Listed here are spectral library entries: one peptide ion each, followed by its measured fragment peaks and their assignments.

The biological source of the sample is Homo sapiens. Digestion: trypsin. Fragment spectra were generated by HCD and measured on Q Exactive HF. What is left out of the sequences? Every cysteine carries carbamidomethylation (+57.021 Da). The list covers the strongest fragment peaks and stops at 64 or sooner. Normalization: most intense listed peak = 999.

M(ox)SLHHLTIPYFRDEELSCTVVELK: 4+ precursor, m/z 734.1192
120.08 235 (immonium F)
129.10 610 (y1-H2O)
130.09 442 (y1-NH3)
133.04 330 (immonium C(cam))
136.08 148 (immonium Y)
147.11 624 (y1)
157.11 136
173.13 250 (internal SL-CO)
175.12 283
201.12 296 (internal SL)
229.12 120 (internal VE)
233.13 119
235.08 130 (b2)
251.15 121 (internal LH)
260.20 940 (y2)
275.13 132 (internal HH)
354.19 144
368.19 280 (b6(2+))
371.23 472 (y3-H2O)
377.70 138
389.24 296 (y3)
409.70 910 (b7-H2O(2+))
418.71 394 (b7(2+))
452.25 152
457.23 148 (a4)
485.22 150 (b4)
488.31 769 (y4)
506.25 266
558.28 123 (b5-CH4SO)
587.38 283 (y5)
594.29 272 (a5)
622.28 620 (b5)
671.36 129 (b6-CH4SO)
688.42 503 (y6)
690.80 137
717.36 139 (b6-H2O)
725.91 272
754.40 128
772.41 125
792.39 129
808.37 129 (internal PYFRDE)
818.40 669 (b7-H2O)
836.40 501 (b7)
837.42 139
848.46 292 (y7)
863.42 150
931.49 269 (b8-H2O)
935.49 384 (y8)
937.40 600
943.45 112 (b15(2+))
944.46 142 (y15(2+))
944.96 289 (y15(2+) isotope)
949.49 265 (b8)
962.61 347
992.99 999 (y16(2+))
1019.56 122
1050.51 450
1100.54 137
1137.52 265
1174.69 288
1469.68 122
1498.68 111
1725.79 134
1726.80 225
Confidence in the match: 98%